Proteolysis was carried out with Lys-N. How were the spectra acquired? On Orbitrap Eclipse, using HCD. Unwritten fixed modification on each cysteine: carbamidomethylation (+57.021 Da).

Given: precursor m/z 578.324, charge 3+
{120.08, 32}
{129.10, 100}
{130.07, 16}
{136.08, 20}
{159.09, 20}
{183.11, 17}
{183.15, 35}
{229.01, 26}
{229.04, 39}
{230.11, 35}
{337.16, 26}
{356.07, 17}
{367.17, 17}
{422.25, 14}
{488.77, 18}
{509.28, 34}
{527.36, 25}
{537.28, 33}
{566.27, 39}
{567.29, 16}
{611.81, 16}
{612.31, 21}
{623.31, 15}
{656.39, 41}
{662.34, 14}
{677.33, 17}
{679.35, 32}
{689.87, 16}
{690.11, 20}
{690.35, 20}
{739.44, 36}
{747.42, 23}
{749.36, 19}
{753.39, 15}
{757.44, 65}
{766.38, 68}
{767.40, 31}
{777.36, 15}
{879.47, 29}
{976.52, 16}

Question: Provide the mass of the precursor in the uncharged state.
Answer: The calculation (m/z − 1.00728) × 3 returns 1731.950 Da.

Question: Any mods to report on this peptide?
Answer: No modifications to list.

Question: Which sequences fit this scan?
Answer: KVLSVETPLSIQAHPN (0.99)

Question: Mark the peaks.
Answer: 230.11: y2, 337.16: int QAH, 367.17: y3, 488.77: y9(2+), 527.36: b5, 566.27: y5, 656.39: b6, 679.35: y6, 739.44: b7-H2O, 749.36: y7-NH3, 753.39: y14(2+), 757.44: b7, 766.38: y7, 879.47: y8, 976.52: y9

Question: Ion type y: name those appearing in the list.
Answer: y2, y3, y5, y6, y7, y8, y9 and y14.